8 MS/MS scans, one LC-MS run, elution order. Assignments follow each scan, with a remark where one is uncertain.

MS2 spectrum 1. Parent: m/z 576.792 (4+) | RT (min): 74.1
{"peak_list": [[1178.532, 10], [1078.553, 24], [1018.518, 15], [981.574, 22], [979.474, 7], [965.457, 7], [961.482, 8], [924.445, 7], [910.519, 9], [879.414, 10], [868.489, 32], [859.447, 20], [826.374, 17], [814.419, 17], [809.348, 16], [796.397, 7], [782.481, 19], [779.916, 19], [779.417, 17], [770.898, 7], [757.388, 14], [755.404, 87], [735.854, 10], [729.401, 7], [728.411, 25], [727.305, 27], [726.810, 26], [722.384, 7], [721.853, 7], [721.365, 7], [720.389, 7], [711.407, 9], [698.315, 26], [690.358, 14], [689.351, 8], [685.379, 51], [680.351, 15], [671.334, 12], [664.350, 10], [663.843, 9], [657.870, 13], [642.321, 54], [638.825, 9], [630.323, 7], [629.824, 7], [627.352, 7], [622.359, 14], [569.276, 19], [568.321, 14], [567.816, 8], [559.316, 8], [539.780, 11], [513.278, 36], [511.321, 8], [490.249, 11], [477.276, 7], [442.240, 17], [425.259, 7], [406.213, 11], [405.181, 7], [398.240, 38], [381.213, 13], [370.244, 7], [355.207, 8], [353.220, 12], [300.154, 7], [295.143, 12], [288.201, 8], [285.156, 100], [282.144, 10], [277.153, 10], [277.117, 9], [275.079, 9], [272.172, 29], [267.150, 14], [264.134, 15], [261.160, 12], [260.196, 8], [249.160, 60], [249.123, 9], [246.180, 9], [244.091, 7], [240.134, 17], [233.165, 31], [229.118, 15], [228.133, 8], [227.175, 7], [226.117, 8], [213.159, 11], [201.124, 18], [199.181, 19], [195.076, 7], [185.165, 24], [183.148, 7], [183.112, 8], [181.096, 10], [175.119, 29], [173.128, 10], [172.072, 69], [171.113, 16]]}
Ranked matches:
1) IDAEKDGIHVPTTVQEYC(+57.02)VK at M+2 (99%)
Elemental formula: C100H160N26O34S
Explained intensity: 16%
Protein: UBC core domain-containing protein (NEMVEDRAFT_v1g194815, A7SYN0)
Location: 174-193
Annotation:
ion	m/z
y(2)	246.180
y(3)	406.213
y(4)	569.276
y(5)	698.315
y(6)	826.374
b(2)	229.118
b(3)	300.154
b(9)	979.474
b(9)++	490.249
b(10)	1078.553
b(10)++	539.780
b(12)++	638.825
b(13)++	689.351
y(6)-NH3	809.348
y(6)-NH3++	405.181
y(12)-H2O++	721.853
b(3)-H2O	282.144
b(9)-H2O	961.482
b(12)-H2O++	629.824
b(12)-NH3++	630.323
b(13)-H2O++	680.351
a(2)	201.124

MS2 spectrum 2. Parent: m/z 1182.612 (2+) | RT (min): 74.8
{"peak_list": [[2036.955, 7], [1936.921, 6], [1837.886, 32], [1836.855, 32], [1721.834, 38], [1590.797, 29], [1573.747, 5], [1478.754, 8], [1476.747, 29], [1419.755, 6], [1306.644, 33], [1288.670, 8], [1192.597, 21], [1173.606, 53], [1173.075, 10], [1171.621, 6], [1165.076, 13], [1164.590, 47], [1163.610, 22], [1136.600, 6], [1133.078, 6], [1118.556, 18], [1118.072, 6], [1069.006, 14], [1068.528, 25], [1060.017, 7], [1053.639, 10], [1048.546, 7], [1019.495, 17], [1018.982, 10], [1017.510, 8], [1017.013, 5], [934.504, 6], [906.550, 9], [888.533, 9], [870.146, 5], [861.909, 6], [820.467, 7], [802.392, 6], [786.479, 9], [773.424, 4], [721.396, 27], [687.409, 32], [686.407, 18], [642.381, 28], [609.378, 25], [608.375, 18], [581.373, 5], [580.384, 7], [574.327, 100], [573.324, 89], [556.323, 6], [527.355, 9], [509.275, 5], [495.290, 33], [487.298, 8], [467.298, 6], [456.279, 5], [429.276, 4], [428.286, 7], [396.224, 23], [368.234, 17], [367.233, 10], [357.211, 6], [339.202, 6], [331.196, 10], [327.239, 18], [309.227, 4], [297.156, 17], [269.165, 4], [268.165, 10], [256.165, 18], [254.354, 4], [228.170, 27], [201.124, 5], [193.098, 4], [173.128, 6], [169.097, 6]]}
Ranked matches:
1) VKVTVDMNGLNGSNNVFSRPSK at M+1 (99%)
Elemental formula: C100H167N31O33S
Explained intensity: 49%
Protein: Uncharacterized protein (NEMVEDRAFT_v1g238795, A7RJS9)
Location: 722-743
Annotation:
ion	m/z
y(3)	331.196
y(4)	487.298
y(5)	574.327
y(6)	721.396
y(7)	820.467
y(8)	934.504
y(9)	1048.546
y(11)	1192.597
y(12)	1306.644
y(14)	1476.747
y(15)	1590.797
y(16)	1721.834
y(17)	1836.855
y(19)	2036.955
y(19)++	1018.982
y(20)++	1068.528
b(2)	228.170
b(3)	327.239
b(4)	428.286
b(5)	527.355
b(6)	642.381
b(7)	773.424
b(11)	1171.621
b(19)++	1017.013
y(5)-H2O	556.323
y(10)-NH3	1118.556
y(15)-NH3	1573.747
y(20)-NH3++	1060.017
b(3)-H2O	309.227
precursor-NH3++	1173.606
internal VT-CO	173.128
internal VT	201.124
b(19)++ 13C	1017.510

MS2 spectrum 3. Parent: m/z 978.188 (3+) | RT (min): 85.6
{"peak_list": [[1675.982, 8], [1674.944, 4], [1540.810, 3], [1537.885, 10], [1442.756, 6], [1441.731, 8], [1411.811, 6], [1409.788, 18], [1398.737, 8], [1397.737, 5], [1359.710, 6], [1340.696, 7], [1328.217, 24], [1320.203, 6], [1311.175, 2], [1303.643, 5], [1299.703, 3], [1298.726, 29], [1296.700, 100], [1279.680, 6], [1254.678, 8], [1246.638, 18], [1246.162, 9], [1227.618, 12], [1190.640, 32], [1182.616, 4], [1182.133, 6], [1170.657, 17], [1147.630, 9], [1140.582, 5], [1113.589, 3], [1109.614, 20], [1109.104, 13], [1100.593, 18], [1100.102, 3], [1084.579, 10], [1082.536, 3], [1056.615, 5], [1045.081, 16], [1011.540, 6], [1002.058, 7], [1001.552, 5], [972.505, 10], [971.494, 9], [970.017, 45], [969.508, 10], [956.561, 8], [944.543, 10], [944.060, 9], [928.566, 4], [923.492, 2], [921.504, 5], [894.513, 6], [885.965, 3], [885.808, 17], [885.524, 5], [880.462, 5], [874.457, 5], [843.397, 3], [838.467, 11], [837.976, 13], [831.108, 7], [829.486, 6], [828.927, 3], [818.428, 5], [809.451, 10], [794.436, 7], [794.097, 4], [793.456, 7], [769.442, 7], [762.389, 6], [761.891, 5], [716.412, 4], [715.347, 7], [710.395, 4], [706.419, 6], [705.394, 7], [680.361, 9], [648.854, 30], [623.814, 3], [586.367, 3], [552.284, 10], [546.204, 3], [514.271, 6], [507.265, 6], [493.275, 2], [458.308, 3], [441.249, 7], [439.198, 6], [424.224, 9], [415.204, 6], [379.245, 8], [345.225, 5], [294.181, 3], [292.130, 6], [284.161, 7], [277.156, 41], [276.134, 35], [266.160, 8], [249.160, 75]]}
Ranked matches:
1) YIFQYQSDVIHKIPNEANK(+58.01)QIGLR (35%)
Annotation:
ion	m/z
y(3)	345.225
y(4)	458.308
y(5)	586.367
y(14)++	838.467
y(16)++	944.543
y(17)++	1002.058
y(19)++	1109.614
b(2)	277.156
b(3)	424.224
b(4)	552.284
b(5)	715.347
b(6)	843.397
b(12)++	761.891
b(13)++	818.428
y(10)-H2O	1182.616
y(11)-H2O	1279.680
y(19)-H2O++	1100.593
y(20)-H2O++	1182.133
y(21)-H2O++	1246.162
y(21)-NH3++	1246.638
a(2)	249.160
precursor-NH3+++	972.505
internal IHK	379.245
internal FQY	439.198
b(12)++ 13C	762.389

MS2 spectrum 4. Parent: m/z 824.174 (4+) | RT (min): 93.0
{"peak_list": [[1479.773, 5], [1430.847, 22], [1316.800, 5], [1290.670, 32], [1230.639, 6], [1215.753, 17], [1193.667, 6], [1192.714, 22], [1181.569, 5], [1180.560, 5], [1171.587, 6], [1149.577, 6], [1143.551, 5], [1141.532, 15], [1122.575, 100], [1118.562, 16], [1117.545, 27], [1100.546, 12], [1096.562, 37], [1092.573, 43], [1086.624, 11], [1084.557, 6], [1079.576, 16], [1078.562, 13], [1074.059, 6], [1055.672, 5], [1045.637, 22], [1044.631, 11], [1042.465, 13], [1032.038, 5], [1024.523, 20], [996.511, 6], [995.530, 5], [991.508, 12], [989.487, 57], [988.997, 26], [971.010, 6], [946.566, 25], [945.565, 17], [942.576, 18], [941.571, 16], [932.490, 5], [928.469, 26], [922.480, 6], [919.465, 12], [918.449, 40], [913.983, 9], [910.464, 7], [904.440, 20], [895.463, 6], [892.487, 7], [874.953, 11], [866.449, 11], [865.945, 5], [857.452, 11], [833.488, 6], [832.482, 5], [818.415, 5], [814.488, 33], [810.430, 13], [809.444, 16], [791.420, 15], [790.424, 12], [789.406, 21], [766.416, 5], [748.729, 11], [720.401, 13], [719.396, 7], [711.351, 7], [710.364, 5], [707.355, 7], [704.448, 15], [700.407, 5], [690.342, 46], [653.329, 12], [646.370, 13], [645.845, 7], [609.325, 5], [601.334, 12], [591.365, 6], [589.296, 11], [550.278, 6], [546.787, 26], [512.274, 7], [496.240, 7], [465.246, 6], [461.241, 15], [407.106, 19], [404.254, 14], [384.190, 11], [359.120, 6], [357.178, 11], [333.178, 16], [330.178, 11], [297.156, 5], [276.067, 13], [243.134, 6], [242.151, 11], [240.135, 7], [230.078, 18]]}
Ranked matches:
1) AKPSATPSSTPAPGAASPATIEALQAEVTQQGEK at M+2 (90%)
Elemental formula: C140H231N39O52
Explained intensity: 30%
Protein: Methionine--tRNA ligase, cytoplasmic (NEMVEDRAFT_v1g10320, A7SPM9)
Location: 565-598
Annotation:
ion	m/z
y(3)	333.178
y(4)	461.241
y(5)	589.296
y(6)	690.342
y(7)	789.406
y(8)	918.449
y(9)	989.487
y(10)	1117.545
y(11)	1230.639
b(10)	928.469
b(12)	1096.562
b(17)	1479.773
b(20)++	874.953
y(10)-H2O++	550.278
y(13)-NH3++	707.355
b(10)-H2O	910.464
b(12)-H2O	1078.562
b(20)-H2O++	865.945
b(21)-H2O++	922.480
b(24)-NH3++	1079.576
internal APGA	297.156
internal PSAT	357.178
internal PGAAS	384.190
internal PAPGAA	465.246
internal PATIE	512.274
b(20)-H2O++ 13C	866.449

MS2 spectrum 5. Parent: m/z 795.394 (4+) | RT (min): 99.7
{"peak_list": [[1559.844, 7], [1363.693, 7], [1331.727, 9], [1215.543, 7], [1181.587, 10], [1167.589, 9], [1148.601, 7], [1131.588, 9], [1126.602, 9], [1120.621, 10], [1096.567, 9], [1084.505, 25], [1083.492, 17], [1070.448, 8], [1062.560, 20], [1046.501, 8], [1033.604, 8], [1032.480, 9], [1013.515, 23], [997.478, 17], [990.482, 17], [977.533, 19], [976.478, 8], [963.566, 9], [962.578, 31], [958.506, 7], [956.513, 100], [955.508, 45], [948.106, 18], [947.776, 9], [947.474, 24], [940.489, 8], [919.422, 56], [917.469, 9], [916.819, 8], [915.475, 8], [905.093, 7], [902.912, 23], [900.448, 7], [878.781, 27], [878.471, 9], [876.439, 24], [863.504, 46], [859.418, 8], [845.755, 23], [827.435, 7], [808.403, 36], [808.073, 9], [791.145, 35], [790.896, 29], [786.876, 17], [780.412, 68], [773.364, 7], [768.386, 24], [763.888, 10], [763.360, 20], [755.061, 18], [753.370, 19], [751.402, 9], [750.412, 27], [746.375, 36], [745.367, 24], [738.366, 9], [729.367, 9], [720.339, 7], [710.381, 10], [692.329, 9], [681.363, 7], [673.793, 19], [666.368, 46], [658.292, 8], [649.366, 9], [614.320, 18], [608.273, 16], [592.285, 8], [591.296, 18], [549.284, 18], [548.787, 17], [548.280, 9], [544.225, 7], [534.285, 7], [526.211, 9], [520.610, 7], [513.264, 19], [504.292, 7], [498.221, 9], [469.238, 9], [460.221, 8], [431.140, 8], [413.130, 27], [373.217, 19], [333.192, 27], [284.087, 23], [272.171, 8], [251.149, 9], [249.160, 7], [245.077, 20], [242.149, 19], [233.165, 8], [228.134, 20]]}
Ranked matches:
1) EGDEIVIC(+57.02)HVSELHPPALPHALATEEWK at M+1 (90%)
Elemental formula: C142H217N37O44S
Explained intensity: 29%
Protein: UspA domain-containing protein (NEMVEDRAFT_v1g242153, A7S1A8)
Location: 34-61
Annotation:
ion	m/z
y(2)	333.192
y(5)	692.329
y(6)	763.360
y(7)	876.439
y(8)	947.474
y(10)	1181.587
y(10)++	591.296
y(14)	1559.844
y(14)++	780.412
y(14)+++	520.610
y(18)++	1013.515
y(20)++	1131.588
y(21)+++	808.073
y(22)+++	845.755
y(23)+++	878.781
b(4)	431.140
b(5)	544.225
y(7)-NH3	859.418
b(3)-H2O	284.087
b(4)-H2O	413.130
b(5)-H2O	526.211
b(7)-H2O	738.366
precursor-NH3++++	790.896
precursor-NH3++++ 13C	791.145
y(21)+++ 13C	808.403

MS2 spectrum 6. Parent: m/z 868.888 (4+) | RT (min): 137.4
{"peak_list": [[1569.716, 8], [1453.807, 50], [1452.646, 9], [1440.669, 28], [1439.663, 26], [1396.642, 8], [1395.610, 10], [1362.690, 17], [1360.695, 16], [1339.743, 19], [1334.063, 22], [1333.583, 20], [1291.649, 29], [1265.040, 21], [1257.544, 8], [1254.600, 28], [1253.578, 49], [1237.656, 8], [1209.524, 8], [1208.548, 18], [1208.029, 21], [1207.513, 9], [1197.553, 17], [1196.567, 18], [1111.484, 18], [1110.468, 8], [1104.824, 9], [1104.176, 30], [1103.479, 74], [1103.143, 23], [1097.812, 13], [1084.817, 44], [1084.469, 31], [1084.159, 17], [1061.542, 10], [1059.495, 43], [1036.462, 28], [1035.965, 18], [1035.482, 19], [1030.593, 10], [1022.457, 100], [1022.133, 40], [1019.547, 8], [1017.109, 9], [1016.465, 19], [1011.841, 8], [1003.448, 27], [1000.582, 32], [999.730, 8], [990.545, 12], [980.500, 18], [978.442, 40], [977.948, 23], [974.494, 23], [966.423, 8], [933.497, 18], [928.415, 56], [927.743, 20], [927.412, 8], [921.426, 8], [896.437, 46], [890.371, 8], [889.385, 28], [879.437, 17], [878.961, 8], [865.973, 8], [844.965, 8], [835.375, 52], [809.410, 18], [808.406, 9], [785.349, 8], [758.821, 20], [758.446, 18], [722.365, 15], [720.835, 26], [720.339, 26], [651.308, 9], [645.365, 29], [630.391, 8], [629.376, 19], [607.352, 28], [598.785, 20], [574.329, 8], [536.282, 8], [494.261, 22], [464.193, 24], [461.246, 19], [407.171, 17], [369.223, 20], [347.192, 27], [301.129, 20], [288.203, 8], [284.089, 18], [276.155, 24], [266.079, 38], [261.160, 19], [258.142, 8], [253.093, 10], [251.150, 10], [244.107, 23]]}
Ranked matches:
1) YGWGLDLHDSEQDVWTEWGHYSSDLFAEK at M+2 (99%)
Elemental formula: C159H212N38O51
Explained intensity: 44%
Protein: Sulfatase N-terminal domain-containing protein (NEMVEDRAFT_v1g157973, A7RFN2)
Location: 164-192
Annotation:
ion	m/z
y(2)	276.155
y(3)	347.192
y(4)	494.261
y(5)	607.352
y(6)	722.365
y(7)	809.410
y(8)	896.437
y(9)	1059.495
y(10)	1196.567
y(10)++	598.785
y(11)	1253.578
y(12)	1439.663
y(12)++	720.339
y(14)++	835.375
y(15)++	928.415
y(16)++	977.948
y(17)++	1035.482
y(20)++	1207.513
y(21)++	1265.040
y(22)++	1333.583
y(22)+++	889.385
y(26)+++	1022.133
y(27)+++	1084.159
y(28)+++	1103.143
b(3)	407.171
b(4)	464.193
b(13)++	758.821
y(2)-H2O	258.142
internal GWG	301.129
y(12)++ 13C	720.835
y(16)++ 13C	978.442
y(28)+++ 13C	1103.479
y(12) 13C	1440.669

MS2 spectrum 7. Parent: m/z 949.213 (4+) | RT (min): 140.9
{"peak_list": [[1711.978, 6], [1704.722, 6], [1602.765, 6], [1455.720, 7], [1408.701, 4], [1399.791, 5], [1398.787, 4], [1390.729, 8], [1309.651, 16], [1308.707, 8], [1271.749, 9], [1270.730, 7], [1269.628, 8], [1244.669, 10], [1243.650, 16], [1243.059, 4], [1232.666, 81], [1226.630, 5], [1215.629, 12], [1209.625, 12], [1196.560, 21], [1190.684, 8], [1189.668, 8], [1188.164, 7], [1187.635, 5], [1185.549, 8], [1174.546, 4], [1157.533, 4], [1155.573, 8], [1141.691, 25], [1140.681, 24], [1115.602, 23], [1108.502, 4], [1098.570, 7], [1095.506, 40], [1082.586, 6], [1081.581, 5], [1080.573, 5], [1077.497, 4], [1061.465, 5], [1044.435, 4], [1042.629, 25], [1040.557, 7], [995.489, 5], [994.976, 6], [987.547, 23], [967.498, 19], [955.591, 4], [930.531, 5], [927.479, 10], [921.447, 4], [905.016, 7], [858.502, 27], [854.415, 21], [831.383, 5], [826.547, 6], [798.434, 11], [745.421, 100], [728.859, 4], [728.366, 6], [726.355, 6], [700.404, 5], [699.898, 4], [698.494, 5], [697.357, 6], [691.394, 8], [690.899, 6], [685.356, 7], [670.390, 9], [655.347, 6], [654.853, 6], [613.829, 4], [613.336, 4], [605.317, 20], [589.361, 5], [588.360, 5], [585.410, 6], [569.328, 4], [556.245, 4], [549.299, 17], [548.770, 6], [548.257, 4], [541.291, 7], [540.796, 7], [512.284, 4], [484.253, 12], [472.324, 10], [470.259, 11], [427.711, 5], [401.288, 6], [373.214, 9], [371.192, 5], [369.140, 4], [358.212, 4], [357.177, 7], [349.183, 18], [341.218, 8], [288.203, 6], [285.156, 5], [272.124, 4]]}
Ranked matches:
1) IGHFAEAQILEVLGVDMVDESEVLTPADDANHIDK at M+3 (90%)
Elemental formula: C165H260N42O58S
Explained intensity: 25%
Protein: pyridoxal 5'-phosphate synthase (glutamine hydrolyzing) (NEMVEDRAFT_v1g194582, A7SXL5)
Location: 119-153
Annotation:
ion	m/z
y(4)	512.284
y(6)	697.357
y(6)++	349.183
y(10)	1095.506
y(10)++	548.257
y(11)	1196.560
y(12)	1309.651
y(13)	1408.701
y(22)++	1185.549
b(7)	726.355
b(8)	854.415
b(8)++	427.711
b(9)	967.498
b(9)++	484.253
b(10)	1080.573
b(10)++	540.796
b(11)	1209.625
b(11)++	605.317
b(12)	1308.707
b(12)++	654.853
y(10)-H2O	1077.497
internal AEA	272.124
b(10) 13C	1081.581
b(10) 13C2	1082.586

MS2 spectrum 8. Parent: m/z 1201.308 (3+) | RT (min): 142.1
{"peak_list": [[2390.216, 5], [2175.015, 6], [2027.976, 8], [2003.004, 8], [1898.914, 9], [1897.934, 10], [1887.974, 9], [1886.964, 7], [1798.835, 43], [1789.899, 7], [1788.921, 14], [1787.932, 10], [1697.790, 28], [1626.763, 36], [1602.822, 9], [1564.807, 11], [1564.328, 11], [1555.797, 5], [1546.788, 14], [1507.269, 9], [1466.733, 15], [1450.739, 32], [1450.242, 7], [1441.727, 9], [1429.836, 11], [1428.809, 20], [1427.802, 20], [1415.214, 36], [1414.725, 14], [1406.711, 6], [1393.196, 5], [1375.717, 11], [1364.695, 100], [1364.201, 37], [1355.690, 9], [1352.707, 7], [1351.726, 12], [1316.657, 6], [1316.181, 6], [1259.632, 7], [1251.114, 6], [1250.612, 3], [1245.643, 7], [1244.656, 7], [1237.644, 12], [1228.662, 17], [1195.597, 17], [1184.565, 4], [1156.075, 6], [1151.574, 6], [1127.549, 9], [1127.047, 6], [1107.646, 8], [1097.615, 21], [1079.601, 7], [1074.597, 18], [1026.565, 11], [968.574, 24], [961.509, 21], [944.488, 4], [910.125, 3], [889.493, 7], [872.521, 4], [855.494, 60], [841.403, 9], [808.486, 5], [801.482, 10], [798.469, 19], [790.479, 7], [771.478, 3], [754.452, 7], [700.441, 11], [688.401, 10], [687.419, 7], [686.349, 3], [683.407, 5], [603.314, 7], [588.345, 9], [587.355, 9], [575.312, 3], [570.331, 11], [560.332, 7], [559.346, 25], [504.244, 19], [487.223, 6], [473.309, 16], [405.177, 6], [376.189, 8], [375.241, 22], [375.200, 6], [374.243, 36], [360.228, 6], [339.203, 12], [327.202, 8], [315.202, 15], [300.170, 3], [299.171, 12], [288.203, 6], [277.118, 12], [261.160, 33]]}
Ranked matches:
1) IFLVNLATPLQSGGSVDVSVEEVFAHAMKPFPAK at M+3 (55%)
2) IFLVNLATPLQ(+0.98)SGGSVDVSVEEVFAHAMKPFPAK at M+2 (30%)
Either deamidation, or the instrument picked a heavier isotope.
Protein: Dolichyl-diphosphooligosaccharide--protein glycosyltransferase subunit 1 (NEMVEDRAFT_v1g241029, A7RVR9)
Location: 109-142
Annotation for the leading candidate:
ion	m/z
y(3)	315.202
y(6)	687.419
y(8)	889.493
y(9)	1026.565
y(11)	1244.656
y(16)	1787.932
y(17)	1886.964
y(22)++	1151.574
y(26)++	1364.201
y(27)++	1414.725
y(28)++	1450.242
b(2)	261.160
b(3)	374.243
b(4)	473.309
b(5)	587.355
b(6)	700.441
b(7)	771.478
b(8)	872.521
b(26)++	1355.690
y(24)-NH3++	1250.612
y(28)-NH3++	1441.727
b(5)-NH3	570.331
b(6)-NH3	683.407
b(7)-NH3	754.452
b(8)-NH3	855.494
internal NLA	299.171
internal LVN	327.202
internal PLQ	339.203
internal FLV	360.228
internal EVF	376.189
y(24)-NH3++ 13C	1251.114
y(26)++ 13C	1364.695
y(27)++ 13C	1415.214
y(28)++ 13C	1450.739
y(16) 13C	1788.921
y(17) 13C	1887.974

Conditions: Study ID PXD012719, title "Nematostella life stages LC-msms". In terms of species, the sample is from Nematostella vectensis. Digest: trypsin. Recorded with HCD fragmentation (instrument: Q Exactive).